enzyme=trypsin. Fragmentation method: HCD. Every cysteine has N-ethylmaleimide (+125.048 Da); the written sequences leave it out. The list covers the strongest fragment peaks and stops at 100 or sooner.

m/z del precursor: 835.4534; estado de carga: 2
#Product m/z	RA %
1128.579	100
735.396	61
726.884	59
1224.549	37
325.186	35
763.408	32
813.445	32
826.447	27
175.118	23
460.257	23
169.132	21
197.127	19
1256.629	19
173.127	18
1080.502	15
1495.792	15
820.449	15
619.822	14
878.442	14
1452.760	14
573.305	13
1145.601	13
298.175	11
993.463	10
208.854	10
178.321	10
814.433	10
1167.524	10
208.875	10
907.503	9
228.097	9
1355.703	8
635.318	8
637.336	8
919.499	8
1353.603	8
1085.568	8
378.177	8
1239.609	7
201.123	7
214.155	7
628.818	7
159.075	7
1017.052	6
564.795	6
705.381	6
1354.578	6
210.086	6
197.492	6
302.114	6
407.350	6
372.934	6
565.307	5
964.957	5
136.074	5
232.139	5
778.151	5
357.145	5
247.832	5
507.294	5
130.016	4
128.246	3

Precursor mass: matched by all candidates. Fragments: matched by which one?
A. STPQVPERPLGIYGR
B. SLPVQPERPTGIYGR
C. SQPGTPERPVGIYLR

Answer: B
For the b and y ions, the match counts are 4 for A, 14 for B and 2 for C.

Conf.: almost certain
Fragment annotation: 136.074 (immonium Y); 159.075 (int(TG)); 169.132 (int(PV-CO)); 173.127 (a2); 175.118 (y1); 197.127 (int(PV)); 201.123 (b2); 232.139 (y2); 298.175 (b3); 325.186 (int(PVQ)); 378.177 (y3-NH3); 460.257 (y8(2+)); 507.294 (b5-H2O); 564.795 (y10-NH3(2+)); 565.307 (y5); 573.305 (y10(2+)); 628.818 (y11-NH3(2+)); 637.336 (y11(2+)); 726.884 (y13-NH3(2+)); 735.396 (y13(2+)); 763.408 (y7); 826.447 (precursor-H2O(2+)); 907.503 (b8); 919.499 (y8); 1128.579 (y10-NH3); 1145.601 (y10); 1256.629 (y11-NH3); 1355.703 (y12-NH3); 1452.760 (y13-NH3); 1495.792 (b14)